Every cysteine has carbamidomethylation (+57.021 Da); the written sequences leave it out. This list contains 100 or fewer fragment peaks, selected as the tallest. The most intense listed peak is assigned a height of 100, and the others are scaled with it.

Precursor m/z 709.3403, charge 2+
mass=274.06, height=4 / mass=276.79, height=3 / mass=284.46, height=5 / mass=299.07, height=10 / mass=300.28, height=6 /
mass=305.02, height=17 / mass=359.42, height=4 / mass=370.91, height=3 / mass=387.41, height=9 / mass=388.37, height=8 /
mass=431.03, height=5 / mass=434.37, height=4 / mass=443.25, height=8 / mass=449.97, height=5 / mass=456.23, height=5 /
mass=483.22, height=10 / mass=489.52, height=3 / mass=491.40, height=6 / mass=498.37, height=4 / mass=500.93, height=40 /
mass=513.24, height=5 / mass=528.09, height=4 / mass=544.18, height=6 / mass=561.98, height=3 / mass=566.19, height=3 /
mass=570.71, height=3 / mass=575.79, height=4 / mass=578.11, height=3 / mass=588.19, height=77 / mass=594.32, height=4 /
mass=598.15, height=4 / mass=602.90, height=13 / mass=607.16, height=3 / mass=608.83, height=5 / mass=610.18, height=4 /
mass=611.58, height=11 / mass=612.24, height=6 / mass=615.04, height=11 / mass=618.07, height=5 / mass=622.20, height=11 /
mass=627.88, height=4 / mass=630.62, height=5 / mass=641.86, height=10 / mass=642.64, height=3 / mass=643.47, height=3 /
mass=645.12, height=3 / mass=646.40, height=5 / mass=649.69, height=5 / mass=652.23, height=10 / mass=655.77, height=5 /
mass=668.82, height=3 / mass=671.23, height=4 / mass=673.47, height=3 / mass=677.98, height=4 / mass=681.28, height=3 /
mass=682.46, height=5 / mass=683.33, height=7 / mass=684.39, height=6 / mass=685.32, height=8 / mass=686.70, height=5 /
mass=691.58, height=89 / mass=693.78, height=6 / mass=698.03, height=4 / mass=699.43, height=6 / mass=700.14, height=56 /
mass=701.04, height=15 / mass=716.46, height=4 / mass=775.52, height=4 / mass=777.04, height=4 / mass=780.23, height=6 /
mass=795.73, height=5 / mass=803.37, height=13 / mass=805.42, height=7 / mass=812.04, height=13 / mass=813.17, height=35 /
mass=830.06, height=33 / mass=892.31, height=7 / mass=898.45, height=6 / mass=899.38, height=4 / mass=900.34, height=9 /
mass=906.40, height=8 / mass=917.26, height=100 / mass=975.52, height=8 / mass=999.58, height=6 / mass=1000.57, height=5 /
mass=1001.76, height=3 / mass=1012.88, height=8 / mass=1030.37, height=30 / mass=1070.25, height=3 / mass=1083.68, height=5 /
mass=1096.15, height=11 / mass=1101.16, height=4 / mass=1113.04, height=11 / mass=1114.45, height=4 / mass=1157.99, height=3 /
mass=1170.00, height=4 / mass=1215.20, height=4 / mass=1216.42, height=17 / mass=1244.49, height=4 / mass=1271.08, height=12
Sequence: NSDAINSQPWGTK (prob. 99%)
PTMs: none
Explained intensity: 49%
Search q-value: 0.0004
Observed mass: 1416.666 Da
Order not fixed by the main ion series: D3-A4, S7-Q8, P9-W10, G11-K13
Peak annotations: b3-H2O 299.07, y3 305.02, b4-NH3 370.91, b5-H2O 483.22, b5 500.93, y5 588.19, b6-NH3 598.15, b6 615.04, y12++ 652.23, prec-H2O++ 700.14, y7 803.37, b8-H2O 812.04, b8-NH3 813.17, b8 830.06, y8-NH3 900.34, y8 917.26, y9 1030.37, b10-NH3 1096.15, y11 1216.42

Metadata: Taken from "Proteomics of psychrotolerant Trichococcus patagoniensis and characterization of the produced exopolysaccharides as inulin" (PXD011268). Sample from Trichococcus patagoniensis. Experimental condition: strain: DSM 18806T; material: cells; treatment: growth at 30 °C; extract: French press lysate, in-gel tryptic digest; fraction: gel slice a. Peptides were produced with trypsin as the protease. Recorded with CID fragmentation (instrument: LTQ Orbitrap). Expect fragment mass errors of up to 0.5 m/z.